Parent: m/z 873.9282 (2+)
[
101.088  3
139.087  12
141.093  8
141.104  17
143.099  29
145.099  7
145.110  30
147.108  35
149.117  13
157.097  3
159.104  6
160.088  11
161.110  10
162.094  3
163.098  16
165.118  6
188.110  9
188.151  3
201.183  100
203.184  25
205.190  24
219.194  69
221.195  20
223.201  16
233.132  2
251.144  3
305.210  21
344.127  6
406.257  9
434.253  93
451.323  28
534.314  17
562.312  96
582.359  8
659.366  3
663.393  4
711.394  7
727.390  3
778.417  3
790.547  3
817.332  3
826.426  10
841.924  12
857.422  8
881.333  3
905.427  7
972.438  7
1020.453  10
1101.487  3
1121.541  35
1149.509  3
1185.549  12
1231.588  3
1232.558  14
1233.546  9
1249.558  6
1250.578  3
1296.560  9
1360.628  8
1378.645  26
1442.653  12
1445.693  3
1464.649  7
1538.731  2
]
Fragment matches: {"tag ion": 305.210, "a1": 406.257, "b1": 434.253, "y1": 451.323, "a2": 534.314, "b2": 562.312, "y2": 582.359, "b3": 659.366, "y3": 711.394, "y4": 826.426, "parent-CH4SO(2+)": 841.924, "y7-CH4SO": 1121.541, "y7": 1185.549, "b8": 1296.560}
Peptide candidates:
1) [iTRAQ8plex]-EQPM[Oxidation]DDEMK[iTRAQ8plex] (prob. 0.75)
2) [iTRAQ8plex]-EQPMDDEM[Oxidation]K[iTRAQ8plex] (prob. 0.20)
Positional isomers that this scan does not fully resolve.
Neutral mass: 1745.842 Da

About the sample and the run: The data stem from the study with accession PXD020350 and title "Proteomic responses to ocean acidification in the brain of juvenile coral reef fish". This one is from Acanthochromis polyacanthus. Sample conditions: material: whole brain; time: juvenile, 5 weeks old; extract: protein, tryptic peptides, SCX fractionated; mixed channels: control and elevated CO2 (short-term, long-term, inter-generational) for sensitive and tolerant parental phenotypes. Enzyme used for proteolysis: trypsin. Instrument for these spectra: Q Exactive HF.